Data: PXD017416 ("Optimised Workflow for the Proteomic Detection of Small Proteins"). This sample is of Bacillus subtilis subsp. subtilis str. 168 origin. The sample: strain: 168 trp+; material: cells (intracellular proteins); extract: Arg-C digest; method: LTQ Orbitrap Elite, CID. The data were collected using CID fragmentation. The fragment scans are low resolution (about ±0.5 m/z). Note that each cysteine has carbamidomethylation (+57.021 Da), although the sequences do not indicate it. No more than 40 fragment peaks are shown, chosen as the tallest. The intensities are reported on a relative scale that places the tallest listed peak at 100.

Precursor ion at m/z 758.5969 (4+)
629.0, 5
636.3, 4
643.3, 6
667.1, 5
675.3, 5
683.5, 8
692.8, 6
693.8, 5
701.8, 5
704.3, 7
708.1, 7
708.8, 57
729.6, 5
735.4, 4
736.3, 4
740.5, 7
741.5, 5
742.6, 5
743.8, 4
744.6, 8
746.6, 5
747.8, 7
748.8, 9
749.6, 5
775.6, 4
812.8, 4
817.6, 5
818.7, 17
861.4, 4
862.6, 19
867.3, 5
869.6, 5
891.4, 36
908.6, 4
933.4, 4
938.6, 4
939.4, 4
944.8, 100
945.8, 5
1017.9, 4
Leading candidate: SICSMEYIYFSRPDSNIDGINVHSAR (strong)
Modified residues: only the fixed ones; Molecular formula: C130H199N37O43S2; Theoretical neutral mass: 3030.3964 Da; Error: -12.5 ppm; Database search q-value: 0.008; Protein match: Amidophosphoribosyltransferase (purF, P00497); Residues: 245-270; Species: Bacillus subtilis; Precursor neutral mass: 3030.358 Da
Explained peaks:
- 683.5: y6 or y18^3
- 818.7: y21^3
- 862.6: y22^3
- 891.4: y23^3
- 944.8: y24^3